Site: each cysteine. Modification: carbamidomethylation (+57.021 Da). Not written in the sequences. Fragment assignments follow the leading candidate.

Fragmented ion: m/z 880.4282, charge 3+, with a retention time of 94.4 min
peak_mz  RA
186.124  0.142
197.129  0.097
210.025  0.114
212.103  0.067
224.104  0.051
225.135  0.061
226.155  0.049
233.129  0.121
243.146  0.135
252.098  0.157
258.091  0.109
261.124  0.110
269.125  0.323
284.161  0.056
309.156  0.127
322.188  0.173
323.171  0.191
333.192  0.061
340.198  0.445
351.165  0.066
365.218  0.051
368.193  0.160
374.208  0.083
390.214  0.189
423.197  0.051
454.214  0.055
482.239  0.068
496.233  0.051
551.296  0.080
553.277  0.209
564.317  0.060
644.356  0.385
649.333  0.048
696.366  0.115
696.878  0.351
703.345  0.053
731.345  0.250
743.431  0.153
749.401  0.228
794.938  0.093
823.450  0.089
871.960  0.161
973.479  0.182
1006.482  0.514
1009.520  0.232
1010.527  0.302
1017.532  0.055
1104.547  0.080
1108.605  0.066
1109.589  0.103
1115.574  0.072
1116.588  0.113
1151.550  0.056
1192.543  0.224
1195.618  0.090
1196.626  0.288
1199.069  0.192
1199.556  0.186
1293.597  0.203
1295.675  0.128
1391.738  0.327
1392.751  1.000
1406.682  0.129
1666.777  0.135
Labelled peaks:
mz,ion
333.192,y2 +WK
390.214,y3 +G
553.277,y4 +Y
749.401,y6 +PV
1006.482,y8 +PC
1192.543,y10 +GE
1293.597,y11 +T
1406.682,y12 +L
1666.777,y14 +PY
1199.069,y21^2
243.146,b3 +GGK
340.198,b4 +P
551.296,b6 +PN
368.193,b8^2 +PS
973.479,b10 +TH
225.135,b3-H2O
322.188,b4-H2O
323.171,b4-NH3
309.156,PPN internal
374.208,PYL internal
423.197,PSTH internal
454.214,PCPV internal
Interpretation: GGKPPNPSTHPYLTGEPCPVYGWK (confident)
Mods: only the fixed ones
Chemical formula: C121H175N31O34S
Calculated mass: 2638.2638 Da
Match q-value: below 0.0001
Organism: Leishmania tarentolae
Precursor neutral mass: 2638.263 Da
Another precursor seems to contribute: NGPVPVSVHEVPLMQR [z=2] - b3 269.125, b6 564.317, y5 644.356, y8 1009.520, y10 1195.618, y12 1391.738

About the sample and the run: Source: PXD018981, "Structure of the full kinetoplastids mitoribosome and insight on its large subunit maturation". Species in the dataset: Leishmania tarentolae and Trypanosoma cruzi cruzi. The protease here was trypsin. Analysis was carried out on Q Exactive.